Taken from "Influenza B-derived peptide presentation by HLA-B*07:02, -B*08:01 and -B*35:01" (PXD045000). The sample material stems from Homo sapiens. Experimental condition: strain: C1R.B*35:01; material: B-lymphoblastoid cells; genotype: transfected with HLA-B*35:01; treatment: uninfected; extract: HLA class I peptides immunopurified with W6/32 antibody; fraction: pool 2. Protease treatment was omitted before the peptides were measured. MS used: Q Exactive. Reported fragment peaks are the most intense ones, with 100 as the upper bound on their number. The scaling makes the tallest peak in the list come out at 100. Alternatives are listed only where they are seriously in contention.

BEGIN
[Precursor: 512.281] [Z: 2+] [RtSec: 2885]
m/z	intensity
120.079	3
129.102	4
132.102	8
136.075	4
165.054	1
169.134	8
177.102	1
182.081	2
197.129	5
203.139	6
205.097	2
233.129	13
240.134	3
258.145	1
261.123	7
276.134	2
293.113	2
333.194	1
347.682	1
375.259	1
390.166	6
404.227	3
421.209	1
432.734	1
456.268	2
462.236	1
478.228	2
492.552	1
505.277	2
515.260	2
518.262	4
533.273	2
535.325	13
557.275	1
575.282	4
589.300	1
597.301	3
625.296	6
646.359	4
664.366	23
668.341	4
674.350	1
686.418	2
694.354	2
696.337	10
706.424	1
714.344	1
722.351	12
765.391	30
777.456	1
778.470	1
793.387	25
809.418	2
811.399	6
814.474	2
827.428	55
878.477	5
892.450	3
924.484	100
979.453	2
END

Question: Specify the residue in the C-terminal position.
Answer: L/I, leucine or isoleucine.

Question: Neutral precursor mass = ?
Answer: It comes to 1022.547 Da, via (m/z − 1.00728) × 2.

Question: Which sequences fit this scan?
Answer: VPYEKGFAL, 0.99

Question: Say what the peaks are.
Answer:
924.48	y8
827.43	y7
664.37	y6
535.33	y5
233.13	PY-CO internal
722.35	PYEKGF internal
132.10	y1
169.13	a2
261.12	PY internal
203.14	y2
390.17	PYE internal
197.13	b2
518.26	PYEK internal
646.36	y6-H2O
136.08	imm(Y)
575.28	PYEKG internal
120.08	imm(F)
892.45	b8
240.13	EK-H2O internal
404.23	KGFA internal
205.10	GF internal
809.42	y7-H2O
478.23	YEKG internal
276.13	GFA internal
293.11	YE internal
674.35	b6
421.21	YEK internal
258.15	EK internal
462.24	EKGF internal
177.10	GF-CO internal
333.19	KGF internal